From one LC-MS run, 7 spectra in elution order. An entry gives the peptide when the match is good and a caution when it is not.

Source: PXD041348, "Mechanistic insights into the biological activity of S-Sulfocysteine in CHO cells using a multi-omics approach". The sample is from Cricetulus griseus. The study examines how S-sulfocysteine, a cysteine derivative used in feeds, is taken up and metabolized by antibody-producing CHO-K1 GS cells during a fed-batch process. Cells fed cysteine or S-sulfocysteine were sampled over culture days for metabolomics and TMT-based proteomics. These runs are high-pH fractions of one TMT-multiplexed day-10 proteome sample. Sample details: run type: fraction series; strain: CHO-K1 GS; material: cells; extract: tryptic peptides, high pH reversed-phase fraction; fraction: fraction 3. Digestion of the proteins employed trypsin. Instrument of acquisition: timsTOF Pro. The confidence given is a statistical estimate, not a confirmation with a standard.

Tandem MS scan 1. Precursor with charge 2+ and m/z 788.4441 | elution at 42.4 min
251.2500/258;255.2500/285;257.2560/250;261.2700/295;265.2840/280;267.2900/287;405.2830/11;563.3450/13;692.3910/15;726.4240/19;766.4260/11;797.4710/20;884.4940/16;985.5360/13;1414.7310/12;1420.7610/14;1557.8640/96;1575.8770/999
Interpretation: [+304.2071]-QSATSATSSK[+304.2071]
Confidence in the match: probable, 90%
Also possible: none
Order taken from the database: Q1-A3, T7-K10
Fragment ions:
precursor: 1575.8770
y5: 797.4710
y4: 726.4240
y6: 884.4940
b4: 692.3910
y7: 985.5360
a3: 563.3450
a1: 405.2830

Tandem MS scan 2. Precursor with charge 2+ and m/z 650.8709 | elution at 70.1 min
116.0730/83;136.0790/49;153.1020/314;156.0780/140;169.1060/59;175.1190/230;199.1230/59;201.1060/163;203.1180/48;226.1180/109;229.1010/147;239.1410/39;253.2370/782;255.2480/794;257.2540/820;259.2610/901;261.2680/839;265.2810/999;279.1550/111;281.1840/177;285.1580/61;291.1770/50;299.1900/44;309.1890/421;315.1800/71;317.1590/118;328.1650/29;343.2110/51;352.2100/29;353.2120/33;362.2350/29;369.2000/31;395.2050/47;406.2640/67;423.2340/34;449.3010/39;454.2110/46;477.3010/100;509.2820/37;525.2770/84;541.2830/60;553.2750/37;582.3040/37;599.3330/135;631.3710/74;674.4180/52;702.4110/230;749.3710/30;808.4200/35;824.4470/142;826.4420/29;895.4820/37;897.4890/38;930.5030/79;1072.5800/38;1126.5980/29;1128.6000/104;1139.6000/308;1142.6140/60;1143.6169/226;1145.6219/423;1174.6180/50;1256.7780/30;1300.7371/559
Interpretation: [+304.2071]-TAPGAPMVPR
Confidence in the match: probable, 90%
Also possible: none
Order taken from the database: P3-G4, P6-M7, V8-P9
Fragment ions:
precursor: 1300.7371
y1: 175.1190
b5: 702.4110
y8: 824.4470
y5: 599.3330
b2: 477.3010
b7: 930.5030
b4: 631.3710
b1: 406.2640
a5: 674.4180
a2: 449.3010
y5-NH3: 582.3040
y9: 895.4820

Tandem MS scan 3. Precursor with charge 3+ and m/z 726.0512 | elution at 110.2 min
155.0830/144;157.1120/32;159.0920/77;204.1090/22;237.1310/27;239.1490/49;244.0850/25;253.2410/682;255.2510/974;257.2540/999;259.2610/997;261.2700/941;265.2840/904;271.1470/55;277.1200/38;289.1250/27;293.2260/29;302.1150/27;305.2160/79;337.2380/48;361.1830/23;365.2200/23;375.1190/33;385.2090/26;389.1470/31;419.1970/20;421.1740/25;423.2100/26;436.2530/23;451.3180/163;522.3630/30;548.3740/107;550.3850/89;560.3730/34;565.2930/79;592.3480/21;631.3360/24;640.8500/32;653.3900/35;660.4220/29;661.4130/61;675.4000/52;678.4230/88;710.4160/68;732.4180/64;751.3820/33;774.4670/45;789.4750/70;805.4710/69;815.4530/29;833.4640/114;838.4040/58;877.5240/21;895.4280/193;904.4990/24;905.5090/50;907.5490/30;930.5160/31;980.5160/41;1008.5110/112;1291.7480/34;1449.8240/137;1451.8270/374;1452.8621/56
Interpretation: [+304.2071]-MEWSGIC[+57.0215]TTQQVK[+304.2071]
Confidence in the match: probable, 90%
Also possible: none
From protein: General transcription factor 3C polypeptide 4 (Gtf3c4, G3IFQ2) | Order taken from the database: W3-S4, C7-T8, T9-Q11
Fragment ions:
b5: 895.4280
y1: 451.3180
b6: 1008.5110
y2: 550.3850
b2: 565.2930
W immonium: 159.0920
y4-NH3: 789.4750
y3-NH3: 661.4130
b4: 838.4040
a6: 980.5160
y5: 907.5490
b1: 436.2530

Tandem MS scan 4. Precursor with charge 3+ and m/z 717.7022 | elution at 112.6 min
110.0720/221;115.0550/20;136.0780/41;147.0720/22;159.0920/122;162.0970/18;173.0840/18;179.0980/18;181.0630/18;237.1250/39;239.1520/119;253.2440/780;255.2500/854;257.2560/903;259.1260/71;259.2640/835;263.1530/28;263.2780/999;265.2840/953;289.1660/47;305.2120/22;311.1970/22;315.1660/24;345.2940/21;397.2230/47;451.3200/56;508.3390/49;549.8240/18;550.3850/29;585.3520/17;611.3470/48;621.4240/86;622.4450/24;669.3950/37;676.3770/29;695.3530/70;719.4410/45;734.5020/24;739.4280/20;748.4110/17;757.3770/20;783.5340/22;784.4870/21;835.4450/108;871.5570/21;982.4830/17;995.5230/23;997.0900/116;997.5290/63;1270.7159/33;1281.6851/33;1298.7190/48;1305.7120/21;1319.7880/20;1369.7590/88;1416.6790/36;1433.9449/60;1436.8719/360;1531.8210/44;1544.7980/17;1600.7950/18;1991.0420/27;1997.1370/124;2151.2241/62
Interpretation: [+304.2071]-LFSSAEETFSHC[+57.0215]K[+304.2071]
Confidence in the match: probable, 90%
Also possible: none
Order taken from the database: L1-S4, A5-F9
Fragment ions:
H immonium: 110.0720
y4: 835.4450
y1: 451.3200
y2: 611.3470
intact tag: 305.2120
b4: 739.4280
y3: 748.4110
Probable co-eluting peptide: [+304.2071]-SLTNDWEEHLAVK[+304.2071] (3+), giving y2 550.3850, y3 621.4240, b9 1416.6790, y10 1544.7980, b11 1600.7950

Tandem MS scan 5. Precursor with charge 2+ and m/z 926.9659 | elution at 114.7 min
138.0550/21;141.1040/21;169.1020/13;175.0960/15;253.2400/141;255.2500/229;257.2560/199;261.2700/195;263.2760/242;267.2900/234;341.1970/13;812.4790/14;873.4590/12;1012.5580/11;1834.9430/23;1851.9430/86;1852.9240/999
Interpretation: [+304.2071]-MGC[+57.0215]GMAEFVDK[+304.2071]
Confidence in the match: uncertain, 60%
Also possible: another sequence or form [uncertain, 40%]
Fragment ions:
precursor: 1852.9240
y4: 812.4790
y6: 1012.5580

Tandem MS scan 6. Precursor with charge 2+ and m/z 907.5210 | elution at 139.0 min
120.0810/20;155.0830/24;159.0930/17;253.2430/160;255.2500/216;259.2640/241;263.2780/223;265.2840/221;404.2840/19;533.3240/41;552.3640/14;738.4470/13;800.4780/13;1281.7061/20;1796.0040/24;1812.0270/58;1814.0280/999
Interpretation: [+304.2071]-VEPGLFEWTK[+304.2071]
Confidence in the match: probable, 90%
Also possible: none
Order taken from the database: P3-L5, F6-E7, T9-K10
Fragment ions:
precursor: 1814.0280
b2: 533.3240
y8: 1281.7061
F immonium: 120.0810
b1: 404.2840
W immonium: 159.0930
y2: 552.3640
y3: 738.4470
b5: 800.4780

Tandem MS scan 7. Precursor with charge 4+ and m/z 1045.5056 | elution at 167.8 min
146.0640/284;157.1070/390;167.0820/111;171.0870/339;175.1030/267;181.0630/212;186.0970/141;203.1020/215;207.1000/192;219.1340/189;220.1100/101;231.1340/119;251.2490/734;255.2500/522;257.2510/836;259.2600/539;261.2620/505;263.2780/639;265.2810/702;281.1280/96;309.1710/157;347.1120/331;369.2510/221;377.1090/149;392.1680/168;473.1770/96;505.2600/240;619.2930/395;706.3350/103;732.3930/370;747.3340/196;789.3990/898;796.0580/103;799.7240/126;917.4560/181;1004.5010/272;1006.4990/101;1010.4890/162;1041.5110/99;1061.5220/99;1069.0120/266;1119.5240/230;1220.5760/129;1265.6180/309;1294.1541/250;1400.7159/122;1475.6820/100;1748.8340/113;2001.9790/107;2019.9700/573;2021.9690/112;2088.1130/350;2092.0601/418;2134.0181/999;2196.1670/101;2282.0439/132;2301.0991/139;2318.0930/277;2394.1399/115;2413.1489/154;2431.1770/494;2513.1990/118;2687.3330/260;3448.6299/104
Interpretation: [+42.0106]-MEATLEQHLEDTM[+15.9949]K[+304.2071]NPSIVGVLC[+57.0215]TDSQGLNLGC[+57.0215]R
Confidence in the match: uncertain, 50%
Also possible: [+42.0106]-M[+15.9949]EATLEQHLEDTMK[+304.2071]NPSIVGVLC[+57.0215]TDSQGLNLGC[+57.0215]R [uncertain, 40%]
Localization is not certain.
From protein: Ragulator complex protein LAMTOR5 (LOC118237866, A0A8C2LKU8)
Fragment ions (top candidate):
b15: 2134.0181
y7: 789.3990
b14: 2019.9700
b18: 2431.1770
y5: 619.2930
y1-H2O: 157.1070
y6: 732.3930
b19^2: 1265.6180
a1: 146.0640
b17: 2318.0930
y9: 1004.5010
b20^2: 1294.1541
y4: 505.2600
y10: 1119.5240
internal IVGV: 369.2510
y13^2: 747.3340
y8: 917.4560
y3: 392.1680
b14^2: 1010.4890
b18-H2O: 2413.1489
b17-NH3: 2301.0991
y11: 1220.5760
b19-NH3: 2513.1990
y16: 1748.8340
b14-H2O: 2001.9790
y13-H2O: 1475.6820